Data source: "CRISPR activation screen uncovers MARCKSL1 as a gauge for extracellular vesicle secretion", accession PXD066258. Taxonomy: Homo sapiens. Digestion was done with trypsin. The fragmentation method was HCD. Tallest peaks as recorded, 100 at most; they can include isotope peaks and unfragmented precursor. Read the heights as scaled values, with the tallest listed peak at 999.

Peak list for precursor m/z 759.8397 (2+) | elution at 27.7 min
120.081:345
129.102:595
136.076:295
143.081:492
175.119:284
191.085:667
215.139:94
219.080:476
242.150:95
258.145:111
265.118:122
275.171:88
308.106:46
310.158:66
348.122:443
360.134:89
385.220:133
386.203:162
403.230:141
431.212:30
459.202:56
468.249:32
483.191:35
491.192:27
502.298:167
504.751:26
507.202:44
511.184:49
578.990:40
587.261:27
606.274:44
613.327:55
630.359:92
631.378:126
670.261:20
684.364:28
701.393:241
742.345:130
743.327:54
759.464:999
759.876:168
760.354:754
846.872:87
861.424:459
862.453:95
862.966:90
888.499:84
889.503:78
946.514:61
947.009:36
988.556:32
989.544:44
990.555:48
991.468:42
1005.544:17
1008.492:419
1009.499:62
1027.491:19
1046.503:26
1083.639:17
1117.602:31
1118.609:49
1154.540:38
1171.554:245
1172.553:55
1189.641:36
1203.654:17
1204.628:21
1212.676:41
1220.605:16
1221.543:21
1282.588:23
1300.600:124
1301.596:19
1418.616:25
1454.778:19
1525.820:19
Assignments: imm(F) 120.081, y1-H2O 129.102, imm(Y) 136.076, a2 191.085, b2 219.080, y2-NH3 258.145, y2 275.171, int(FC(+57.02)) 308.106, b3 348.122, int(C(+57.02)AQ) 360.134, y3-H2O 385.220, y3-NH3 386.203, y3 403.230, y7^2 431.212, int(C(+57.02)AQV) 459.202, a4 483.191, y4 502.298, y8^2 504.751, int(FC(+57.02)AQ) 507.202, b4 511.184, y5-NH3 613.327, y5 630.359, y6-NH3 684.364, y6 701.393, y7 861.424, y8-NH3 991.468, y8 1008.492, y8 13C 1009.499, y9 1171.554, y9 13C 1172.553, y10-H2O 1282.588, y10 1300.600, y10 13C 1301.596
Putative peptide: SMEYFC(+57.02)AQVQQK
Confidence: very strong
Not ruled out: nothing close
Calculated monoisotopic mass: 1517.6643 Da; Mass error: +0.4 ppm; Bonds covered: 9 of 11; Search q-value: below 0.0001; Protein match: Isoform 3 of CLIP-associating protein 2 (CLASP2, O75122-3); Order taken from the database: S1-M2, Q11-K12